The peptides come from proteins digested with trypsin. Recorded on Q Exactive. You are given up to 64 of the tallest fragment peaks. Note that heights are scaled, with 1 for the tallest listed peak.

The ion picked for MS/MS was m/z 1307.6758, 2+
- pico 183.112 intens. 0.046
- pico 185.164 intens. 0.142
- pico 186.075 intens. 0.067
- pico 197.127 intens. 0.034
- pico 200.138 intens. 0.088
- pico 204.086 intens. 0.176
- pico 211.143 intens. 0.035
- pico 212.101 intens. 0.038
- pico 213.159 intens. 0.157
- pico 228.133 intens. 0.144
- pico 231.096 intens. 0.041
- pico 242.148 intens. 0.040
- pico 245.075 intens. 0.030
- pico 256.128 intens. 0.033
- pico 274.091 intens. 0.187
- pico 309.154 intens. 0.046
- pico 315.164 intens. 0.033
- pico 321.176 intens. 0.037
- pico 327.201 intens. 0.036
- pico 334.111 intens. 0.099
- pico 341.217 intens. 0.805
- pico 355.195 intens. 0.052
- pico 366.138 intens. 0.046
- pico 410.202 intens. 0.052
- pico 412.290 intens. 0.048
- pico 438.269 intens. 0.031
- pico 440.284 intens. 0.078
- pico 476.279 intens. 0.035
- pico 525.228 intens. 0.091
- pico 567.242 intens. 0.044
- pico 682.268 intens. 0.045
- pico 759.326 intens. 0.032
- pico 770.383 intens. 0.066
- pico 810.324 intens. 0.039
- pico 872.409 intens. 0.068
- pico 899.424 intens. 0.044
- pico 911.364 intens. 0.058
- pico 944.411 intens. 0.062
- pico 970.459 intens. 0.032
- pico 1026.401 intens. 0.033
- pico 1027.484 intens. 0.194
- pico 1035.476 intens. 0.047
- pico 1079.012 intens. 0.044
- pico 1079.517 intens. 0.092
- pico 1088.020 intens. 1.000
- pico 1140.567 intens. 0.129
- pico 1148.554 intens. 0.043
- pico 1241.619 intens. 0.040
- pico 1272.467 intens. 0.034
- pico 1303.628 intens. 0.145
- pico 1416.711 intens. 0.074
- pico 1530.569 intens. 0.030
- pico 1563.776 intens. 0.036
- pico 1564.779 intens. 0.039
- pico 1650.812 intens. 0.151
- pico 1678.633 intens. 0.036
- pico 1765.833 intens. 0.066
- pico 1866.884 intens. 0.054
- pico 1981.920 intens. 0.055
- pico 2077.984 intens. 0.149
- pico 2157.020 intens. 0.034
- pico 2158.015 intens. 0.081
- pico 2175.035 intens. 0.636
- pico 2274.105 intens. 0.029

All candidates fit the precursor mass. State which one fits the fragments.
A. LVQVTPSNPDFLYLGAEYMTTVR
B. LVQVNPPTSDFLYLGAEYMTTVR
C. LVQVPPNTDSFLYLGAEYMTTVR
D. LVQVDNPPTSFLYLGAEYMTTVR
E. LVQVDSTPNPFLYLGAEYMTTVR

Selected: C, LVQVPPNTDSFLYLGAEYMTTVR. Totals of matched b and y ions: 15 for A, 17 for B, 19 for C, 16 for D and 15 for E.

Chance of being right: 0.90
Peak annotations:
476.279 y_4+
770.383 y_6+
899.424 y_7+
970.459 y_8+
1027.484 y_9+
1140.567 y_10+
1303.628 y_11+
1416.711 y_12+
1563.776 y_13+
1650.812 y_14+
1765.833 y_15+
1866.884 y_16+
2077.984 y_18+
2175.035 y_19+
1088.020 y_19++
2274.105 y_20+
213.159 b_2+
341.217 b_3+
440.284 b_4+
2157.020 y_19-H2O+
2158.015 y_19-NH3+
1079.012 y_19-H2O++
185.164 a_2+
412.290 a_4+
197.127 int(VP)
200.138 int(VQ-CO)
212.101 int(PN)
228.133 int(VQ)
242.148 int(LGA)
309.154 int(PPN)
327.201 int(VQV)
410.202 int(PPNT)
525.228 int(PPNTD)
1079.517 y_19-H2O++ M+1
1564.779 y_13+ M+1